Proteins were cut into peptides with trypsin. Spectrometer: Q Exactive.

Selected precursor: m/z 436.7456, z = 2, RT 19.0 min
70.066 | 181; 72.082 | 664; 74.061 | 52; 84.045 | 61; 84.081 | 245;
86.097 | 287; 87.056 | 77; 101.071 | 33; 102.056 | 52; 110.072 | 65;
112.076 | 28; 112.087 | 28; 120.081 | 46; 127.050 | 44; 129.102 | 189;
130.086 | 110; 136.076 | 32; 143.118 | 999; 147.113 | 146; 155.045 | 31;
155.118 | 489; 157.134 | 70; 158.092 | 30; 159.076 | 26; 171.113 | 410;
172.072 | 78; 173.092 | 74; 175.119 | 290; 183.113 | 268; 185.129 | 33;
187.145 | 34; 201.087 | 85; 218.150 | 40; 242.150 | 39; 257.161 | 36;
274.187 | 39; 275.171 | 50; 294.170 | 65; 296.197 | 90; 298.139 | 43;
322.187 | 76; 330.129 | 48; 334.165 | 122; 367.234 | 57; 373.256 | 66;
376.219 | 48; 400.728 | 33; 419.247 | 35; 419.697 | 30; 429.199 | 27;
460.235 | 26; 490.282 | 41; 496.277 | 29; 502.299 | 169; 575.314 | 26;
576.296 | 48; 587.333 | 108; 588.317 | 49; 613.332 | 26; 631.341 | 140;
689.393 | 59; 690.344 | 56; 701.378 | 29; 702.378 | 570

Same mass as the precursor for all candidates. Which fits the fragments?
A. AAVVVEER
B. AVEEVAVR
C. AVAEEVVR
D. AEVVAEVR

Option C. Count the b and y ions that match: 3 for A, 5 for B, 8 for C and 3 for D.

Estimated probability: 99%
Fragment matches:
* 72.082 = imm. V
* 84.045 = imm. E-18
* 102.056 = imm. E
* 112.087 = imm. R-17
* 143.118 = a(2)
* 158.092 = y(1)-17
* 171.113 = b(2)
* 173.092 = internal AE-28
* 175.119 = y(1)
* 201.087 = internal AE
* 242.150 = b(3)
* 257.161 = y(2)-17
* 274.187 = y(2)
* 330.129 = internal AEE
* 373.256 = y(3)
* 429.199 = internal VAEE
* 502.299 = y(4)
* 613.332 = y(5)-18
* 631.341 = y(5)
* 702.378 = y(6)
Probably co-isolated: GNNPAMLR, 2+, precursor 436.72. Ions: b(2) 172.072, y(3) 419.247, y(4) 490.282, y(5) 587.333, y(6) 701.378